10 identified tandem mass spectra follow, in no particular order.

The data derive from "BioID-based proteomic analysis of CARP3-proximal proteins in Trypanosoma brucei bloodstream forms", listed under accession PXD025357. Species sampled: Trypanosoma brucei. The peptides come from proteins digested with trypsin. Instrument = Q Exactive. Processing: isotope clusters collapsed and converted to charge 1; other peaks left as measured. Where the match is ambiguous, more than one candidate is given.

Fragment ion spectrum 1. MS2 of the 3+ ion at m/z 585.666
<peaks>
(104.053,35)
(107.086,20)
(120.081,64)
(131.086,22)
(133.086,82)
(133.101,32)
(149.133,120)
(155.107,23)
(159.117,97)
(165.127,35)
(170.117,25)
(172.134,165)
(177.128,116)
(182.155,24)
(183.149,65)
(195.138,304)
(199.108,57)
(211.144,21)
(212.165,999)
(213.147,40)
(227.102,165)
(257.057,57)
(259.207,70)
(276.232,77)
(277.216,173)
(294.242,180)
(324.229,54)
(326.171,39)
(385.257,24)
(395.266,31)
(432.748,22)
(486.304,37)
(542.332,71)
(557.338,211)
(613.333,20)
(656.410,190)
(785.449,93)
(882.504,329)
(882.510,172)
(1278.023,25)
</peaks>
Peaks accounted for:
385.257  y3
486.304  y4
557.338  y5
656.410  y6
785.449  y7
882.504  y8
613.333  b6
432.748  y8-H2O++
324.229  int. PIL
326.171  int. PEV
395.266  int. PILA
542.332  int. PILAF
104.053  immonium M
120.081  immonium F
Plausible peptides:
1. MSPILAFLPEVATPLR: probable

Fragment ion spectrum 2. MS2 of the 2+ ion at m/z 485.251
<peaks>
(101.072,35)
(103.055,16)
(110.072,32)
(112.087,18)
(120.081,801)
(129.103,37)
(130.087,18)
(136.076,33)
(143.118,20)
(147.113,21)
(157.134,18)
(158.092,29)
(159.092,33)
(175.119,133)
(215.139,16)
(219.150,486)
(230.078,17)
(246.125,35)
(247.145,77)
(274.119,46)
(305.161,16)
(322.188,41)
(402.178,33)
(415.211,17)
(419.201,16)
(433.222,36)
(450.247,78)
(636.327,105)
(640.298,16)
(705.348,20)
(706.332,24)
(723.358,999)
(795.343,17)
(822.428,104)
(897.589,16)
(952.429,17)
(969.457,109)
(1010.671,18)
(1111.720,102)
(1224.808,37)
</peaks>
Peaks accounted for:
175.119  y1
322.188  y2
450.247  y3
636.327  y4
723.358  y5
822.428  y6
247.145  b2
158.092  y1-NH3
305.161  y2-NH3
433.222  y3-NH3
705.348  y5-H2O
706.332  y5-NH3
219.150  a2
246.125  int. SW-CO
274.119  int. SW
402.178  int. SWQ
101.072  immonium Q
112.087  immonium R-NH3
120.081  immonium F
159.092  immonium W
Plausible peptides:
1. FVSWQFR: confident

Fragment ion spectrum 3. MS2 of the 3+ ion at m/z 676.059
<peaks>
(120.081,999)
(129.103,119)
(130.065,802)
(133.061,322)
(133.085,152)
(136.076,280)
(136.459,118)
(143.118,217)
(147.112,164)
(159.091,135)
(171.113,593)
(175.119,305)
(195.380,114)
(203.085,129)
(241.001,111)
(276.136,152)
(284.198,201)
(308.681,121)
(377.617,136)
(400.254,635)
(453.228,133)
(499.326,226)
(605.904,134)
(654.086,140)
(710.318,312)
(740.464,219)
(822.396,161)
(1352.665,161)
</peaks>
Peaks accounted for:
147.112  y1
400.254  y4
499.326  y5
740.464  y7
171.113  b2
284.198  b3
129.103  y1-H2O
143.118  a2
276.136  int. FQ
120.081  immonium F
Plausible peptides:
1. AVLPNTLETSLFQIVGPVK: probable

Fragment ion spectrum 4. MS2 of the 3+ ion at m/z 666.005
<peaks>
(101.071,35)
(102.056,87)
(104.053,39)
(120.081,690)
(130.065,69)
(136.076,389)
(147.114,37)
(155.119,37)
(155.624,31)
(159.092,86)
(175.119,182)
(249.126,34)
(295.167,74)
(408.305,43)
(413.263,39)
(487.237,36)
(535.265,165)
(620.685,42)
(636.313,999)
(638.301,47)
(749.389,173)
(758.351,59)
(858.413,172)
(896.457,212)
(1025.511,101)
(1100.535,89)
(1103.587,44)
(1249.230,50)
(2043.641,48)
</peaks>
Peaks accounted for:
175.119  y1
535.265  y4
636.313  y5
749.389  y6
896.457  y7
1025.511  y8
858.413  b8
1100.535  b10
102.056  immonium E
120.081  immonium F
159.092  immonium W
Plausible peptides:
1. FPTAASPWLEFLTSC(cam)LR: probable

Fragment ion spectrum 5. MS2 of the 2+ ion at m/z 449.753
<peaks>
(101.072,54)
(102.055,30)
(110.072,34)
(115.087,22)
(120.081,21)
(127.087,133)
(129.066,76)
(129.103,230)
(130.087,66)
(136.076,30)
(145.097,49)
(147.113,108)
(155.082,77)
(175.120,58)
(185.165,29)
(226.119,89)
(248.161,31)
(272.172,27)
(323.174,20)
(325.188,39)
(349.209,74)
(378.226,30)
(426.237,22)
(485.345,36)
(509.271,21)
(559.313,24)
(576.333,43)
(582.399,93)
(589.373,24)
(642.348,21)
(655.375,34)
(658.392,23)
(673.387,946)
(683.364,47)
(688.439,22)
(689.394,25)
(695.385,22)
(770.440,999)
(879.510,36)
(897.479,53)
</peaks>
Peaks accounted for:
147.113  y1
248.161  y2
349.209  y3
576.333  y5
673.387  y6
770.440  y7
129.066  b2
226.119  b3
323.174  b4
129.103  y1-H2O
130.087  y1-NH3
559.313  y5-NH3
655.375  y6-H2O
101.072  a2
127.087  int. GP-CO
155.082  int. GP
325.188  int. PQV
426.237  int. PQVT
Plausible peptides:
1. AGPPQVTTK: confident

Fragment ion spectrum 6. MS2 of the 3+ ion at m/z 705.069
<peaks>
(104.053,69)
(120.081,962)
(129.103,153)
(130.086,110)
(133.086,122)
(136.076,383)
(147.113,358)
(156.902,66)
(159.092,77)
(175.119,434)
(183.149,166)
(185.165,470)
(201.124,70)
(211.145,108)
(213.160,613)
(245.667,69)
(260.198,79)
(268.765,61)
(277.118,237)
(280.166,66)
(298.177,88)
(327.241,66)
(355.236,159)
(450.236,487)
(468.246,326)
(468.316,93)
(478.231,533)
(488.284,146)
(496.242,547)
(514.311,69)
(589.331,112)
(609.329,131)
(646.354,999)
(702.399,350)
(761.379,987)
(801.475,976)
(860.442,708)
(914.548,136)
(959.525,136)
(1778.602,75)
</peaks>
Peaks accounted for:
175.119  y1
488.284  y4
589.331  y5
646.354  y6
761.379  y7
860.442  y8
959.525  y9
213.160  b2
468.316  b5
185.165  a2
183.149  int. PI-CO
201.124  int. IS
211.145  int. PI
277.118  int. FE
280.166  int. PIS-H2O
298.177  int. PIS
120.081  immonium F
Plausible peptides:
1. VLIAAPISLFEVVDGTAIER: probable

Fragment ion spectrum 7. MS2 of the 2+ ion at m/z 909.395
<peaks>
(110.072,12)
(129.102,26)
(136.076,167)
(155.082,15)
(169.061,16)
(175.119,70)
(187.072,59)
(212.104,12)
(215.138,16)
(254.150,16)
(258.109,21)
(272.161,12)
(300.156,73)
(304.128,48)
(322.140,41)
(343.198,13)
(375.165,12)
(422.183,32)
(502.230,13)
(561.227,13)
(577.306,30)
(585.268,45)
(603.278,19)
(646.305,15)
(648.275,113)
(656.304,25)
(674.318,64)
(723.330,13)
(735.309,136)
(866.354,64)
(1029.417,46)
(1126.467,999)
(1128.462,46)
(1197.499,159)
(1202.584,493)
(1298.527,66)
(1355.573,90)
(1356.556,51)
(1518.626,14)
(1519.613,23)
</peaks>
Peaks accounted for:
175.119  y1
422.183  y3
648.275  y5
735.309  y6
866.354  y7
1029.417  y8
1126.467  y9
1197.499  y10
1298.527  y11
1355.573  y12
1518.626  y13
187.072  b2
300.156  b3
169.061  b2-H2O
502.230  b5-H2O
603.278  b6-H2O
674.318  b7-H2O
272.161  a3
304.128  int. YGT-H2O
322.140  int. YGT
136.076  immonium Y
Plausible peptides:
1. EGIYGTAPYMSPESC(cam)R: confident

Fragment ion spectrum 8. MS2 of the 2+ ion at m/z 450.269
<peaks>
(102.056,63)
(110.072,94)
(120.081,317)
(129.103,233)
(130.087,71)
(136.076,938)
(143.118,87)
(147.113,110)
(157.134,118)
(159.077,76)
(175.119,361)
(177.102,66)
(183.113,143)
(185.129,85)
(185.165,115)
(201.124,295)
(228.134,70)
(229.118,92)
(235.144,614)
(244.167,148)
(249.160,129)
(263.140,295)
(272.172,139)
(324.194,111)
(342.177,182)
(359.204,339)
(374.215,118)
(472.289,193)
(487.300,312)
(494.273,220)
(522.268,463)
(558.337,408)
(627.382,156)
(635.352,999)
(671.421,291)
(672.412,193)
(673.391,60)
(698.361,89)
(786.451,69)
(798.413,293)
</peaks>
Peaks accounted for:
175.119  y1
374.215  y3
487.300  y4
558.337  y5
671.421  y6
229.118  b2
324.194  b3-H2O
102.056  a1
201.124  a2
Plausible peptides:
1. EVLALQAR: confident

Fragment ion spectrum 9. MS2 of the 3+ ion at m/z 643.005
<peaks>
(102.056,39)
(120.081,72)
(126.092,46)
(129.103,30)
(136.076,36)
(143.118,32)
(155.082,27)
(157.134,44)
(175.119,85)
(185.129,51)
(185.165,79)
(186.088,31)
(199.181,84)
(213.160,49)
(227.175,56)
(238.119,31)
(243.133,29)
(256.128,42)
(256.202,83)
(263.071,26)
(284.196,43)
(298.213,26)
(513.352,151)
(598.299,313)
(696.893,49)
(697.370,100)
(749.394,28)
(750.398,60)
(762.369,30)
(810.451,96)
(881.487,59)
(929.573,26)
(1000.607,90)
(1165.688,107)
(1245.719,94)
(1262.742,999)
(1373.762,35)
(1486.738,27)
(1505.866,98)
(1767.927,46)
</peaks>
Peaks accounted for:
175.119  y1
598.299  y4
697.370  y5
810.451  y6
881.487  y7
213.160  b2
762.369  b7
185.165  a2
284.196  int. ALV
102.056  immonium E
120.081  immonium F
136.076  immonium Y
Plausible peptides:
1. LVESADFVGQALVPYYR: probable

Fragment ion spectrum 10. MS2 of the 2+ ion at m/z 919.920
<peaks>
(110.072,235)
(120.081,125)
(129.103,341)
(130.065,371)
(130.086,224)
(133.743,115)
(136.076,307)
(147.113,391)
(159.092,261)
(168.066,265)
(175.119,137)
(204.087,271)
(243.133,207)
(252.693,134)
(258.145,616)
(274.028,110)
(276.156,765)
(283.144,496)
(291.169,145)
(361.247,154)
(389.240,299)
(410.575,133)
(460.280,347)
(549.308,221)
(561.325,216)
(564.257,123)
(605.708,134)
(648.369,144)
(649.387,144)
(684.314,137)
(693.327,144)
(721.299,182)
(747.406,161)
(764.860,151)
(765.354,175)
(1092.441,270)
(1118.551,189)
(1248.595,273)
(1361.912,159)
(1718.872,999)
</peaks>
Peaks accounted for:
147.113  y1
276.156  y2
389.240  y3
460.280  y4
561.325  y5
747.406  y6
1118.551  y9
764.860  y13++
721.299  b6
1092.441  b9
129.103  y1-H2O
130.086  y1-NH3
258.145  y2-H2O
684.314  y11-NH3++
283.144  a2
243.133  int. IE
110.072  immonium H
120.081  immonium F
136.076  immonium Y
159.092  immonium W
Plausible peptides:
1. YFSGHENEQWTAIEK: confident